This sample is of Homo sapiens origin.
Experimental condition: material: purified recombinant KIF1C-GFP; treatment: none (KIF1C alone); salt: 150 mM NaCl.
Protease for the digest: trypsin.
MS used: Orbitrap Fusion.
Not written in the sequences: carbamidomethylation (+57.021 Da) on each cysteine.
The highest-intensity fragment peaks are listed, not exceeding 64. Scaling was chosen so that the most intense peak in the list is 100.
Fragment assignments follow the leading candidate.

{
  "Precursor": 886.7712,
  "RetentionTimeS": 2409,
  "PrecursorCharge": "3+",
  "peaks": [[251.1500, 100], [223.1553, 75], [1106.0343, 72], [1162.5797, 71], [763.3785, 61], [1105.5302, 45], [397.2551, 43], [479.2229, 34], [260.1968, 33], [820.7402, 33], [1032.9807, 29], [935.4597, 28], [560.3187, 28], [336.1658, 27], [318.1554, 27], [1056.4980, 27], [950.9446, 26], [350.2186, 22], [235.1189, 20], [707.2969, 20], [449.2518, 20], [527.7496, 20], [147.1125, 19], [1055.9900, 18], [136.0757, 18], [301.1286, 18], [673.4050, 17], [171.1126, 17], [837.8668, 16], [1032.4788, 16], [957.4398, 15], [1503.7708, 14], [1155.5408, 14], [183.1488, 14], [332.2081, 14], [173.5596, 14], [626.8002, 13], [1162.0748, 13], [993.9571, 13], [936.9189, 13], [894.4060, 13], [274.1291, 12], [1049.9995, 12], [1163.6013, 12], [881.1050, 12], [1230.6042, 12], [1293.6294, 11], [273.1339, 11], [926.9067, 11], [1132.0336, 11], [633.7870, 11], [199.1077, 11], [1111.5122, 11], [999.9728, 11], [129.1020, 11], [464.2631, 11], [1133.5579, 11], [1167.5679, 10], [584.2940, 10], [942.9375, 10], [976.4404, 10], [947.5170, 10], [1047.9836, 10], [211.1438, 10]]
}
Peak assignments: none
Likeliest peptide: not identified